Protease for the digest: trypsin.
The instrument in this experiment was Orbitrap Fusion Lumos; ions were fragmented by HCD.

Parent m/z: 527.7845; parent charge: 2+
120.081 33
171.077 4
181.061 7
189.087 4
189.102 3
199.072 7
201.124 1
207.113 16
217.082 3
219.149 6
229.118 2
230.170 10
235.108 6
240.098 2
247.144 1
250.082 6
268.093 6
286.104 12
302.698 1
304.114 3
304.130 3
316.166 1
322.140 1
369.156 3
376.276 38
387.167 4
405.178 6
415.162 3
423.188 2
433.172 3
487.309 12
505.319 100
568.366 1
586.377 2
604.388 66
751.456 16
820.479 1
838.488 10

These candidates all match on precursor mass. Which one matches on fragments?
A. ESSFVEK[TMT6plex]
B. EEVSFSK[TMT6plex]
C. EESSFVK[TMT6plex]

Best fit: A

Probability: 0.99
Marked peaks: immonium F at 120.081 | a2 at 189.087 | b2-H2O at 199.072 | internal VE-CO at 201.124 | internal SF-CO at 207.113 | b2 at 217.082 | internal FV-CO at 219.149 | internal VE at 229.118 | intact tag at 230.170 | internal SF at 235.108 | internal FV at 247.144 | b3-H2O at 286.104 | b3 at 304.114 | internal SSF-H2O at 304.130 | internal SSF at 322.140 | y1 at 376.276 | b4-H2O at 433.172 | y2-H2O at 487.309 | y2 at 505.319 | y3-H2O at 586.377 | y3 at 604.388 | y4 at 751.456 | y5-H2O at 820.479 | y5 at 838.488